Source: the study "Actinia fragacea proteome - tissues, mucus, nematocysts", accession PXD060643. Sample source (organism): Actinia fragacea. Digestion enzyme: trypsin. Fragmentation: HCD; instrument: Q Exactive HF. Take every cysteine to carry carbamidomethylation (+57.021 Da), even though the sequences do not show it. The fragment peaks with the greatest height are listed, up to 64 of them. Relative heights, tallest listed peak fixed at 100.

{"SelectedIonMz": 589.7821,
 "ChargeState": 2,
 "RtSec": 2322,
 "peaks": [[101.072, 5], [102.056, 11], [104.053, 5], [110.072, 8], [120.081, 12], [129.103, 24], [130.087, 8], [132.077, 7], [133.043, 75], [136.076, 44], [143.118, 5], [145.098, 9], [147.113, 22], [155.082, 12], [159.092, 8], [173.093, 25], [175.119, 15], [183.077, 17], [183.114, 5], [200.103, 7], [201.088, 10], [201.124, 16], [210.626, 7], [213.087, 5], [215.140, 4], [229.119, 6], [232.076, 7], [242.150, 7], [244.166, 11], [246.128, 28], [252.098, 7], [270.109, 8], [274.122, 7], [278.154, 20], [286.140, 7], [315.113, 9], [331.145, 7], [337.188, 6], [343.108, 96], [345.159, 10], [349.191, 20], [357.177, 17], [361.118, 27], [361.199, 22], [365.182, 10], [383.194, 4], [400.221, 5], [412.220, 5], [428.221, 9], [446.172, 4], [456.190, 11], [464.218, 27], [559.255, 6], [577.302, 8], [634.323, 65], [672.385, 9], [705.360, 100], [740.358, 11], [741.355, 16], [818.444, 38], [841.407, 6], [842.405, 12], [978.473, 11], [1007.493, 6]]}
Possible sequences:
* EACLAGIDAMK: near certain
PTMs: only the fixed ones | Precursor error: +2.1 ppm | Protein: Uncharacterized protein LOC116296574 isoform X2 (LOC116296574, A0A6P8I647) | Measured neutral mass: 1177.550 Da
Fragment ions:
y1: 147.113
y2: 278.154
y3: 349.191
y4: 464.218
y5: 577.302
y6: 634.323
y7: 705.360
y8: 818.444
y9: 978.473
b2: 201.088
b3: 361.118
y1-H2O: 129.103
y1-NH3: 130.087
b2-H2O: 183.077
b3-H2O: 343.108
b4-H2O: 456.190
a1: 102.056
a2: 173.093
int ID-CO: 201.124
int ID: 229.119
int AC: 232.076
int LAG: 242.150
int CL-CO: 246.128
int CL: 274.122
int GID: 286.140
int ACL: 345.159
int AGID: 357.177
imm M: 104.053
imm C(cam): 133.043